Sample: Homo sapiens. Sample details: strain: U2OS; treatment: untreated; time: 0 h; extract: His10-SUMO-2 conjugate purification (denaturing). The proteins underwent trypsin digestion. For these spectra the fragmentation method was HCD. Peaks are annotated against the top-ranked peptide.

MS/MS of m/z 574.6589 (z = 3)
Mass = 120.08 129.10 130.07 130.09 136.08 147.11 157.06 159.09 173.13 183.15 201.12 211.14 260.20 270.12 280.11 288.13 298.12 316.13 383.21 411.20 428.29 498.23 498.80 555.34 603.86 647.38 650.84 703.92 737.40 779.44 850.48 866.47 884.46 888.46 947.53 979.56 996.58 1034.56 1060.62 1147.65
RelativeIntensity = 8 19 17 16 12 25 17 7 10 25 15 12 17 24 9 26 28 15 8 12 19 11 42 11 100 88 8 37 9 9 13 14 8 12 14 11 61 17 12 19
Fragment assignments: 147.11: y1 +K; 260.20: y2 +L; 428.29: y4 +PA; 996.58: y9; 498.80: y9²⁺; 555.34: y10²⁺ +L; 603.86: y11²⁺ +P; 647.38: y12²⁺ +S; 703.92: y13²⁺ +L; 316.13: b2 +EW; 129.10: y1-H2O; 130.09: y1-NH3; 979.56: y9-NH3; 298.12: b2-H2O; 411.20: b3-H2O; 498.23: b4-H2O; 288.13: a2; 173.13: int. LS-CO; 183.15: int. PL-CO; 201.12: int. LS; 211.14: int. PL; 159.09: imm(W)
Peptide candidates:
1. EWLSPLPDRSLPALK (confidence 0.99)
Cleavages seen: 8 of 14; Source protein: Protein IWS1 homolog (IWS1, Q96ST2); Observed mass: 1720.955 Da